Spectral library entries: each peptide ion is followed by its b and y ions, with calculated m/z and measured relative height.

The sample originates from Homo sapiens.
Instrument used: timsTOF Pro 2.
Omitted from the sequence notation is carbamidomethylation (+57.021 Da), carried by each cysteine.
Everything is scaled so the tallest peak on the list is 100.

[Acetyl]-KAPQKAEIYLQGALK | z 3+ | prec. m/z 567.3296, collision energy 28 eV
242.150;16% <b2>,260.197;12% <y2>,331.234;17% <y3>
536.295;15% <b9²⁺>,592.837;21% <b10²⁺>,656.867;19% <b11²⁺>
685.377;23% <b12²⁺>,720.896;19% <b13²⁺>,729.919;58% <y13²⁺>
765.438;100% <y14²⁺>,777.438;49% <b14²⁺>

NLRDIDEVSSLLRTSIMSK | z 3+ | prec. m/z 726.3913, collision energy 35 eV
234.145;33% <y2>,365.185;27% <y3>,384.235;23% <b3>
428.712;39% <b7²⁺>,478.246;31% <b8²⁺>,478.269;18% <y4>
499.262;27% <b4>,521.762;29% <b9²⁺>,524.813;37% <y9²⁺>
565.278;32% <b10²⁺>,565.301;29% <y5>,568.329;30% <y10²⁺>
611.845;38% <y11²⁺>,612.346;28% <b5>,661.379;43% <y12²⁺>
666.349;18% <y6>,678.362;8% <b12²⁺>,725.900;47% <y13²⁺>
727.373;32% <b6>,756.412;25% <b13²⁺>,783.414;42% <y14²⁺>
806.936;28% <b14²⁺>,822.450;23% <y7>,839.956;32% <y15²⁺>
850.452;61% <b15²⁺>,856.416;58% <b7>,897.469;31% <y16²⁺>
906.994;64% <b16²⁺>,935.534;25% <y8>,955.484;3% <b8>
972.515;100% <b17²⁺>,975.520;7% <y17²⁺>,1016.031;52% <b18²⁺>
1042.516;14% <b9>,1048.618;20% <y9>,1129.548;21% <b10>
1135.650;13% <y10>,1222.682;15% <y11>,1242.632;12% <b11>
1321.751;10% <y12>,1355.717;16% <b12>

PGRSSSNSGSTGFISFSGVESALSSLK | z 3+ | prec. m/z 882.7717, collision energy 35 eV
347.229;26% <y3>,434.261;23% <y4>,485.247;22% <b5>
509.731;22% <b11²⁺>,539.293;39% <y11²⁺>,547.345;14% <y5>
572.279;27% <b6>,611.776;46% <b13²⁺>,612.827;30% <y12²⁺>
618.382;29% <y6>,656.343;34% <y13²⁺>,668.318;100% <b14²⁺>
686.322;25% <b7>,705.414;24% <y7>,711.834;36% <b15²⁺>
712.885;37% <y14²⁺>,785.368;25% <b16²⁺>,814.930;12% <y16²⁺>
828.884;31% <b17²⁺>,830.375;14% <b9>,834.457;34% <y8>
857.395;28% <b18²⁺>,865.454;21% <y17²⁺>,906.929;32% <b19²⁺>
917.407;18% <b10>,933.525;18% <y9>,971.451;8% <b20²⁺>
990.547;39% <y10>,1014.966;17% <b21²⁺>,1018.455;23% <b11>
1077.579;20% <y11>,1081.534;26% <y22²⁺>,1107.027;31% <b23²⁺>
1194.059;30% <b25²⁺>,1222.545;10% <b13>,1224.647;24% <y12>
1311.679;41% <y13>,1335.629;26% <b14>,1424.763;14% <y14>
1571.832;17% <y15>

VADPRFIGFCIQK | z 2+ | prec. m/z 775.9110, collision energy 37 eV
286.140;50% <b3>,388.255;63% <y3>,539.294;45% <b5>
548.286;88% <y4>,686.362;74% <b6>,695.354;50% <y5>
752.376;100% <y6>,799.446;60% <b7>,856.468;100% <b8>
865.460;81% <y7>,1003.536;29% <b9>,1012.528;17% <y8>
1163.567;51% <b10>,1265.682;36% <y10>,1276.651;36% <b11>
1404.709;31% <b12>

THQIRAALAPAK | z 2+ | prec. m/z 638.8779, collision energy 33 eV
315.203;66% <y3>,367.172;50% <b3>,636.358;28% <b5>
641.398;53% <y7>,778.432;43% <b7>,891.516;47% <b8>
962.553;100% <b9>,1038.642;22% <y10>,1130.643;36% <b11>

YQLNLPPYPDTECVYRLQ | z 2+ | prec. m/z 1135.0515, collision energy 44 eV
405.213;54% <b3>,416.262;62% <y3>,519.256;42% <b4>
579.325;30% <y4>,632.340;100% <b5>,729.393;46% <b6>
989.509;19% <b8>,1201.589;27% <b10>,1280.594;22% <y10>
1637.763;23% <y13>

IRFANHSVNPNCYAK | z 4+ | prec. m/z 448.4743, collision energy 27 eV
370.204;100% <b6²⁺>,413.720;59% <b7²⁺>,520.275;43% <b9²⁺>
602.341;67% <b5>,655.287;54% <y5>,739.400;72% <b6>
752.340;70% <y6>,826.432;62% <b7>

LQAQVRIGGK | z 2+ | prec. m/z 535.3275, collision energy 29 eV
242.150;35% <b2>,261.156;22% <y3>,374.240;9% <y4>
441.246;16% <b4>,530.341;32% <y5>,540.314;8% <b5>
629.409;32% <y6>,696.415;9% <b6>,757.468;39% <y7>
809.499;8% <b7>,828.505;100% <y8>,923.542;13% <b9>
956.564;13% <y9>

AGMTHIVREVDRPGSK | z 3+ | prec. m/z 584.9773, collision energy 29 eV
234.145;14% <y2>,260.106;16% <b3>,361.154;16% <b4>
379.711;21% <y7²⁺>,388.219;23% <y4>,433.737;29% <b8²⁺>
498.213;28% <b5>,498.258;15% <b9²⁺>,522.283;61% <y9²⁺>
544.320;21% <y5>,547.792;22% <b10²⁺>,571.817;57% <y10²⁺>
605.306;9% <b11²⁺>,611.297;15% <b6>,628.359;78% <y11²⁺>
659.347;24% <y6>,683.356;20% <b12²⁺>,696.889;99% <y12²⁺>
710.365;21% <b7>,747.413;100% <y13²⁺>,758.416;14% <y7>
803.910;14% <b15²⁺>,812.933;31% <y14²⁺>,841.444;27% <y15²⁺>
887.458;22% <y8>,995.509;12% <b9>

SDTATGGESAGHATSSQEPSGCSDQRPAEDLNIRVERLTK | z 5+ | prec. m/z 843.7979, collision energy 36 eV
304.114;100% <b3>,375.151;75% <b4>,476.199;55% <b5>
533.220;29% <b6>,621.388;45% <y10²⁺>,622.263;54% <b14²⁺>
719.284;38% <b8>,773.324;57% <b17²⁺>,806.316;19% <b9>
837.846;31% <b18²⁺>,877.353;37% <b10>,929.888;36% <b20²⁺>
1139.443;39% <b24²⁺>,1243.519;4% <b14>,1330.551;14% <b15>
1417.583;3% <b16>

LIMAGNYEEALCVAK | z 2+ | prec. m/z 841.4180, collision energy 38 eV
227.175;91% <b2>,358.216;74% <b3>,590.333;49% <y5>
661.370;38% <y6>,790.413;71% <y7>,919.455;79% <y8>
1082.519;31% <y9>,1196.562;36% <y10>,1253.583;38% <y11>
1324.620;100% <y12>,1455.661;7% <y13>

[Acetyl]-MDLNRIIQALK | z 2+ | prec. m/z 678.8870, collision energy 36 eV
260.197;46% <y2>,289.085;45% <b2>,331.234;90% <y3>
459.293;39% <y4>,572.377;100% <y5>,672.313;47% <b5>
685.461;29% <y6>,785.397;56% <b6>,841.562;34% <y7>
898.482;52% <b7>,955.605;29% <y8>,1026.540;71% <b8>
1068.689;40% <y9>,1097.577;63% <b9>,1183.716;4% <y10>
1210.661;38% <b10>

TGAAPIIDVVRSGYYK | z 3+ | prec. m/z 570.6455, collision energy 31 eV
230.114;35% <b3>,301.151;17% <b4>,310.176;21% <y2>
473.239;11% <y3>,486.269;18% <y8²⁺>,511.287;6% <b6>
530.261;6% <y4>,543.783;14% <y9²⁺>,600.325;52% <y10²⁺>
617.293;17% <y5>,656.867;31% <y11²⁺>,705.393;100% <y12²⁺>
740.912;58% <y13²⁺>,773.394;20% <y6>,776.430;14% <y14²⁺>
804.941;64% <y15²⁺>,872.462;17% <y7>,937.535;6% <b10>
971.531;21% <y8>,1086.558;57% <y9>,1199.642;29% <y10>
1237.690;6% <b13>,1312.726;7% <y11>,1409.779;10% <y12>

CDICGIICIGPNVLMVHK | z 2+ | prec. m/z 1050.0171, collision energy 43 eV
389.149;100% <b3>,514.281;66% <y4>,549.180;41% <b4>
606.201;88% <b5>,627.365;7% <y5>,719.285;30% <b6>
832.369;48% <b7>,937.529;27% <y8>,992.400;10% <b8>
994.550;62% <y9>,1105.484;48% <b9>,1267.665;44% <y11>
1380.749;9% <y12>,1585.754;42% <b14>